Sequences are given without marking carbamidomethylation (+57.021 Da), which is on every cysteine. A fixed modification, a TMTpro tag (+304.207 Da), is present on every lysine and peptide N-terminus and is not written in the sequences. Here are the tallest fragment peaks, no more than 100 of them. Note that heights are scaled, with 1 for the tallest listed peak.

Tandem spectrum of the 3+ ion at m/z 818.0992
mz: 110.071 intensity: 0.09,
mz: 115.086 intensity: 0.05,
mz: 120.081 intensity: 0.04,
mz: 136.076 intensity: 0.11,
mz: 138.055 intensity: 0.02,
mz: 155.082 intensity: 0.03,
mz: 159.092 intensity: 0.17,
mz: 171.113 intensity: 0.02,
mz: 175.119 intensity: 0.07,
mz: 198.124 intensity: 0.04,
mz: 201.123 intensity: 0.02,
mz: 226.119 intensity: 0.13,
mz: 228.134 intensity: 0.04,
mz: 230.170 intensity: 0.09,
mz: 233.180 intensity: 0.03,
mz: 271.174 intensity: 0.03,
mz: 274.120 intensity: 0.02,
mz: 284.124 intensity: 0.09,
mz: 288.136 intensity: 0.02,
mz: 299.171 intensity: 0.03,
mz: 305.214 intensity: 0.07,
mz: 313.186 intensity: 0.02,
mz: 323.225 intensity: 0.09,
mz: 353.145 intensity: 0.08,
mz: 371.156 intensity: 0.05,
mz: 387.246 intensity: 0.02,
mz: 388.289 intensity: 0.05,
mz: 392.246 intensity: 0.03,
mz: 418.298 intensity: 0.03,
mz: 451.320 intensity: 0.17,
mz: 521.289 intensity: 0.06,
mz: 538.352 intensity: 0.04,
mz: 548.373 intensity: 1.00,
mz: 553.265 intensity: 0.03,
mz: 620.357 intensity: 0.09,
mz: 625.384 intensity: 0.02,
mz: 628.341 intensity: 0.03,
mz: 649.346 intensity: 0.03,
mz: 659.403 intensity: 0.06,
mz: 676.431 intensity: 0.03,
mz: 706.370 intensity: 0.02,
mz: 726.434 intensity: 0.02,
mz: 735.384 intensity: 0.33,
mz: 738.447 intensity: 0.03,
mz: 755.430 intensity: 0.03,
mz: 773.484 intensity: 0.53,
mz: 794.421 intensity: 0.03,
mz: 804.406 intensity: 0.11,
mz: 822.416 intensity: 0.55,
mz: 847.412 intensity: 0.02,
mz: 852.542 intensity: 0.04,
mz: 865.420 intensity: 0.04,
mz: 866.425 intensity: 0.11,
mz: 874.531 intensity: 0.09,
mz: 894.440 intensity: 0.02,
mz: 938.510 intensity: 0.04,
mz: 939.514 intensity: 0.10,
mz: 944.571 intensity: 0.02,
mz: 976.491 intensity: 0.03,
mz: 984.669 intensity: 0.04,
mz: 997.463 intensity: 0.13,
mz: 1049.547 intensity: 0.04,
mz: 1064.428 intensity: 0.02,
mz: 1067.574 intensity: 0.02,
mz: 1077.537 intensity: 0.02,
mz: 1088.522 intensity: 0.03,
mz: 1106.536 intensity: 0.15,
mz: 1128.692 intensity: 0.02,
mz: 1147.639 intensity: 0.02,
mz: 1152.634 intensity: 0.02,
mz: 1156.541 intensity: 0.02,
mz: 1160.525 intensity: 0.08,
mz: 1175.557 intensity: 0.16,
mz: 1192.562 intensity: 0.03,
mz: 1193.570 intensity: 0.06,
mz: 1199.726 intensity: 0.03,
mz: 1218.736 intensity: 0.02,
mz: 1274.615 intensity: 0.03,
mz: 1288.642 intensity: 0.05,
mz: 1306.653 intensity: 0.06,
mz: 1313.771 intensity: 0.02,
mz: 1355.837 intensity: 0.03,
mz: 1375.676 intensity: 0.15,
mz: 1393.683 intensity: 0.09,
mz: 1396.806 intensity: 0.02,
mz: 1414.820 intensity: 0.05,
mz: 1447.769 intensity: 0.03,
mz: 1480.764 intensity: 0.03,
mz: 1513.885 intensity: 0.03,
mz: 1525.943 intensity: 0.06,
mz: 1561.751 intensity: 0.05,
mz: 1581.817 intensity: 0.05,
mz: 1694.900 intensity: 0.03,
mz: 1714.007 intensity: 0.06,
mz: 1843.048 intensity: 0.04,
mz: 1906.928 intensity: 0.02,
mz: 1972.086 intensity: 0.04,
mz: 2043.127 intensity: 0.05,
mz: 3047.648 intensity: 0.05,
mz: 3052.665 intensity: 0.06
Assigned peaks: int. PG (155.08), imm(W) (159.09), int. PQ-CO (198.12), int. SL (201.12), int. PQ (226.12), int. SW (274.12), int. PGE (284.12), int. WT (288.14), tag ion (305.21), int. SPGE (371.16), y4 2+ (387.25), b1 (392.25), y1 (451.32), b2 (521.29), y2 (548.37), b3 (620.36), y3-NH3 (659.40), y3 (676.43), b4 (735.38), y4 (773.48), a5 (794.42), b5-H2O (804.41), b5 (822.42), y5 (874.53), b7 (976.49), y7 (1147.64), b9 (1192.56)
Rank 1: SEVDSPGESLSWTPQPK
P(correct): 0.99
Also possible: none
Modified residues: only the fixed ones; Monoisotopic mass: 2451.2779 Da; Intensity explained: 52%; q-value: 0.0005; Organism: Rattus norvegicus; Neutral mass: 2451.276 Da; Order not fixed by the main ion series: P6-G7, E8-S9, S11-W12

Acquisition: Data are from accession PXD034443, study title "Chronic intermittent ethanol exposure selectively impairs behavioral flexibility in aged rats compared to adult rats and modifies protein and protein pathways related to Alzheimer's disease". Derived from Rattus norvegicus. The sample: material: hippocampus; time: young adult (8 weeks old at start); tmt mix: ethanol gavage and water gavage rats; fraction: 20. The digestion used trypsin. Instrument of acquisition: Q Exactive HF.